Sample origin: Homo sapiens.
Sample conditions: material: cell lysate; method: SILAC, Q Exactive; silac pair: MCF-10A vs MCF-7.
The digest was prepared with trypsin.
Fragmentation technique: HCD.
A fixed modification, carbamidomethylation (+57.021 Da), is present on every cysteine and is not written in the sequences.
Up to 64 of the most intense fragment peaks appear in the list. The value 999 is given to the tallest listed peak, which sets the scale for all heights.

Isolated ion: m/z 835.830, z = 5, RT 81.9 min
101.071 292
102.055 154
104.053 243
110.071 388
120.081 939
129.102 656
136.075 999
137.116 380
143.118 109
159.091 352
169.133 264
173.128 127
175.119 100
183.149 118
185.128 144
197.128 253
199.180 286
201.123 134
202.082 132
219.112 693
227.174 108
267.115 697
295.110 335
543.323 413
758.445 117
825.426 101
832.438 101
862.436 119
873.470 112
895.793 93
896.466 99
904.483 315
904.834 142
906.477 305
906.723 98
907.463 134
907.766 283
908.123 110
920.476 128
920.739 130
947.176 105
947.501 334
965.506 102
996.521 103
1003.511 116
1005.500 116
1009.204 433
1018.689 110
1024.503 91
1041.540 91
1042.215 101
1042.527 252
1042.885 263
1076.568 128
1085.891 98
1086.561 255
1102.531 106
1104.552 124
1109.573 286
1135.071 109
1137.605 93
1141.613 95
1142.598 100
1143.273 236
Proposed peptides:
1) YMNSGPVVAMVWEGLNVVKTGRVMLGETNPADSKPGTIR isolated at M+1	likely
Neutral mass: 4174.114 Da (M+1 peak)
Peak labels:
- Imm-E, 102.06
- Imm-M, 104.05
- Imm-Y, 136.08
- Imm-W, 159.09
- y1, 175.12
- a2, 267.12
- b2, 295.11
- y5, 543.32
- y7, 758.45
- y8, 873.47
- y27+++, 947.18
- y28+++, 1009.20
- y20-H2O++, 1041.54
- y29+++, 1042.22
- y30+++, 1085.89
- y31+++, 1109.57
- y11-H2O, 1137.61
- y32+++, 1142.60